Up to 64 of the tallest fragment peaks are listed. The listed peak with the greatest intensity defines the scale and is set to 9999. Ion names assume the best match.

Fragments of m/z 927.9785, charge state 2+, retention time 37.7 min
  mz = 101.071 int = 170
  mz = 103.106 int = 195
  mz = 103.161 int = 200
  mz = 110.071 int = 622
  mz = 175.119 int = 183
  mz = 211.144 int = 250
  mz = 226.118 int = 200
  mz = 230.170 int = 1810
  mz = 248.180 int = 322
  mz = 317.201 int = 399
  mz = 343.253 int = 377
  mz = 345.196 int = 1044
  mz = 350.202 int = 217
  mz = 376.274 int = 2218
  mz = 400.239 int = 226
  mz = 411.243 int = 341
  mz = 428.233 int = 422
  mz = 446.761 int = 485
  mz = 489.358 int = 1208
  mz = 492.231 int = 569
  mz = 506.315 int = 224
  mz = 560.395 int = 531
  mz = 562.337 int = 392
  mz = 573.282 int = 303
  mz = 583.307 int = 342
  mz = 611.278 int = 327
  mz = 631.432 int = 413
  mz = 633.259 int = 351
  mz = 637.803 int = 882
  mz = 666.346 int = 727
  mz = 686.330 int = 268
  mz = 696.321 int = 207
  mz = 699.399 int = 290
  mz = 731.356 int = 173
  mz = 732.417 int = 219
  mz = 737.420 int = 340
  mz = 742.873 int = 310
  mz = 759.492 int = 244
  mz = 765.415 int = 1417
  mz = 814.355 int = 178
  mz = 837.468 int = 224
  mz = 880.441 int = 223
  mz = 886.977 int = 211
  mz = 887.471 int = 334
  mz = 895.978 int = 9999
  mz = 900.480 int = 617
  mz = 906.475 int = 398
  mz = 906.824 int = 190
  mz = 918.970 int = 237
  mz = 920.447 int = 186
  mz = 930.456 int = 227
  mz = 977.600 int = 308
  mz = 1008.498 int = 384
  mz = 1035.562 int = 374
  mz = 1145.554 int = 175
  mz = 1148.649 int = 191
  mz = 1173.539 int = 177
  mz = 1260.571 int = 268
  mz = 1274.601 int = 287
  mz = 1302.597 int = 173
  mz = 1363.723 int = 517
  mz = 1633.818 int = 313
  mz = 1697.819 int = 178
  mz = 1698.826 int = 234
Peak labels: y1 +K[TMT6plex] = 376.27; y2 +L = 489.36; y3 +A = 560.40; y4 +A = 631.43; y5 +Q = 759.49; y7 +AF = 977.60; y10 +PC[Carbamidomethyl]E = 1363.72; b1 +[TMT6plex]-D = 345.20; b2 +M[Oxidation] = 492.23; b2-64 = 428.23; b5-64 = 814.36; b10-64 = 1302.60; a1 = 317.20; precursor-64^2 = 895.98; precursor-18^2 = 918.97; immonium Q = 101.07; tag ion = 230.17
Interpretation: [TMT6plex]-DM[Oxidation]PC[Carbamidomethyl]EAFQAALK[TMT6plex]
How sure: 0.99
Modifications: a TMT 6/10/11-plex tag on the N-terminus, oxidation on M2, carbamidomethylation on C4 and a TMT 6/10/11-plex tag on K12 | Calculated mass: 1853.9421 Da | Mass error: +0.2 ppm | Intensity explained: 57% | Order taken from the database: P3-E5, A6-F7

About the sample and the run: The sample was taken from Oceanidesulfovibrio marinus. Conditions of this sample: run type: fraction series; strain: CS1; material: cells. The enzyme used for digestion was trypsin. The fragmentation method was HCD, and the measurements were made on Q Exactive Plus.